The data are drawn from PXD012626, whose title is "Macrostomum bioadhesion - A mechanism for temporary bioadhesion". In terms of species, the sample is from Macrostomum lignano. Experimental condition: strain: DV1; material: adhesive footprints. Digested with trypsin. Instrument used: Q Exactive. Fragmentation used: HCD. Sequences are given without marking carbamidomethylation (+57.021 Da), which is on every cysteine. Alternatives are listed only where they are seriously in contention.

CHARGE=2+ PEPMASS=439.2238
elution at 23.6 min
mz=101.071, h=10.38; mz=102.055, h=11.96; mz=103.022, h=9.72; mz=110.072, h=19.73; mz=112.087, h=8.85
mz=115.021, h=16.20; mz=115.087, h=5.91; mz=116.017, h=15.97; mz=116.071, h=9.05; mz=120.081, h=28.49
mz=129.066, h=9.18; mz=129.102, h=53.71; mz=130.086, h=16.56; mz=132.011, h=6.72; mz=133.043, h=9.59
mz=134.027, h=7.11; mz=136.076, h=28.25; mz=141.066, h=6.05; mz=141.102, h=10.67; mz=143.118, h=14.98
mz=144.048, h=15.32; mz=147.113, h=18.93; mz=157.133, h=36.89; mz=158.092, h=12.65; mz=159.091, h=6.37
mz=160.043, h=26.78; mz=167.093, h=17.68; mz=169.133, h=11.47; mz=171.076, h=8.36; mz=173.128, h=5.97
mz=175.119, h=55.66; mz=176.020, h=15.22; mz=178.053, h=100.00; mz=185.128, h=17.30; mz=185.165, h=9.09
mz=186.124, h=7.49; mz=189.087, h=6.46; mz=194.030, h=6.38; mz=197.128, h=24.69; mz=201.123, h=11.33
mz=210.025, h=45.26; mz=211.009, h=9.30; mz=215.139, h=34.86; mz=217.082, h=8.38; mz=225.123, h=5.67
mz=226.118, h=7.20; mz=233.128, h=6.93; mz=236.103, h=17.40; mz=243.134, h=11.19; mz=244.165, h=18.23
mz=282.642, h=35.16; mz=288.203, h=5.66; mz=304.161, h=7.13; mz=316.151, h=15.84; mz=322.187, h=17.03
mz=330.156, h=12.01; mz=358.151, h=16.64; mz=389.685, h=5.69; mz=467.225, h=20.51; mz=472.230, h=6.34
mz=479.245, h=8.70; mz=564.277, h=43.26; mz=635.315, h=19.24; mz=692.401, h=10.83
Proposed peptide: ELAPYER (0.95)
Molecular formula: C39H60N10O13
Precursor error: -1.2 ppm
Backbone bonds with an ion: 5 of 6
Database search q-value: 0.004
Observed mass: 876.433 Da
Order not fixed by the main ion series: E1-L2
Annotated peaks: y1+ (175.119) | y2+ (304.161) | y3+ (467.225) | y4+ (564.277) | y4++ (282.642) | y5+ (635.315) | b2+ (243.134) | y1-NH3+ (158.092) | b2-H2O+ (225.123) | a1+ (102.055) | a2+ (215.139) | immonium R-NH3 (112.087) | immonium Y (136.076)